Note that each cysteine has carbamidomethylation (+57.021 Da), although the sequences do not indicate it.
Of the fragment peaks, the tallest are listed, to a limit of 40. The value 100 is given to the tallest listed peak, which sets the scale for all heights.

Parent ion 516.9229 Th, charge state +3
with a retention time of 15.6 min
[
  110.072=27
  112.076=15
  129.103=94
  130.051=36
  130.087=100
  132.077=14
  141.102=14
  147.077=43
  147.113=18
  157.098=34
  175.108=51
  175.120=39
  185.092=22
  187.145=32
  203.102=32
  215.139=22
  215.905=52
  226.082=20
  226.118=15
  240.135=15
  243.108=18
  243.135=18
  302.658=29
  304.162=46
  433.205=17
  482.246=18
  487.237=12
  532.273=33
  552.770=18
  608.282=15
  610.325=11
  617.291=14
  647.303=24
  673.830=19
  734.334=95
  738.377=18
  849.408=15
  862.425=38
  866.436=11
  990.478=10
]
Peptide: TTLENQKSDVEER (confident)
Modifications: none
Elemental formula: C62H105N19O27
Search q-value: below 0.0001
From protein: Cytoskeleton associated protein CAP Gly (EmuJ_000804800, A0A068Y7L4)
Location: 320-332
Neutral mass: 1547.747 Da
Fragment annotation: 175.11 is a2+; 175.12 is y1+; 185.09 is b2-H2O+; 187.15 is internal TL-CO; 203.10 is b2+; 215.14 is internal TL; 243.11 is internal NQ; 243.14 is internal LE; 304.16 is y2+; 433.21 is y3+; 487.24 is y8-NH3++; 532.27 is y4+; 552.77 is y9++; 608.28 is y10-H2O++; 617.29 is y10++; 647.30 is y5+; 673.83 is y11++; 734.33 is y6+; 862.43 is y7+; 990.48 is y8+

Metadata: Origin (species): Echinococcus multilocularis. The sample: material: metacestode vesicle tissue; method: nanoLC C18, Q Exactive, data-dependent label-free. Peptides were generated by digestion with trypsin. The spectra were recorded with HCD fragmentation.